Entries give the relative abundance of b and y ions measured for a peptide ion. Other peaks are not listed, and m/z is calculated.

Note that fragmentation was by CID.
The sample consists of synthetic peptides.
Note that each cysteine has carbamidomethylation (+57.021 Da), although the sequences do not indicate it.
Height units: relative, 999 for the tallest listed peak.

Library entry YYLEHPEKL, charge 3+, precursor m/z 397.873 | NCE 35
132.102	9	y1
243.650	77	y4^2
260.197	8	y2
312.179	54	y5^2
327.134	182	b2
353.663	39	b5^2
376.701	82	y6^2
389.239	13	y3
433.243	999	y7^2
440.218	13	b3
466.711	1	b7^2
486.292	69	y4
514.774	448	y8^2
569.261	5	b4
623.351	27	y5
706.320	13	b5
752.394	18	y6
803.372	1	b6
865.478	1	y7
932.415	1	b7

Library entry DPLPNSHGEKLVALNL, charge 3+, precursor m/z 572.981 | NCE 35
213.087	34	b2
246.145	46	y2
326.171	150	b3
359.229	13	y3
381.182	10	b7^2
423.224	6	b4
430.266	18	y4
450.282	12	y8^2
474.215	14	b9^2
537.267	22	b5
538.262	28	b10^2
547.322	25	y10^2
594.804	25	b11^2
624.299	9	b6
642.419	17	y6
644.338	76	b12^2
647.859	22	y12^2
679.857	71	b13^2
696.386	999	y13^2
736.399	457	b14^2
752.928	217	y14^2
761.358	9	b7
770.513	24	y7
793.420	721	b15^2
801.454	16	y15^2
818.379	5	b8
899.556	5	y8
947.422	9	b9
956.578	11	y9
1075.517	3	b10
1093.636	1	y10
1180.668	2	y11
1188.601	1	b11
1287.669	1	b12
1358.706	1	b13

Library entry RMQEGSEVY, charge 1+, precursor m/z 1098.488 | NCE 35
416.207	63	b3
545.250	504	b4
602.271	30	b5
683.288	9	y6
689.304	61	b6
811.347	22	y7
818.346	999	b7
917.415	390	b8
942.387	12	y8

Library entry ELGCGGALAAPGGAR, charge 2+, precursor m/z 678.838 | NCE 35
243.134	5	b2
246.156	3	y2
300.155	10	b3
300.167	10	y7^2
303.178	9	y3
356.709	1	y8^2
360.199	22	y4
392.227	2	y9^2
449.249	1	y11^2
457.252	999	y5
460.186	17	b4
517.208	19	b5
528.289	683	y6
529.264	187	y12^2
557.775	125	y13^2
574.229	20	b6
599.326	554	y7
614.317	92	y14^2
645.266	82	b7
712.410	310	y8
758.350	165	b8
783.447	74	y9
829.387	254	b9
840.469	81	y10
897.490	160	y11
900.424	383	b10
997.477	8	b11
1054.499	5	b12
1057.521	30	y12
1111.520	7	b13
1114.542	28	y13
1182.557	13	b14
1227.626	2	y14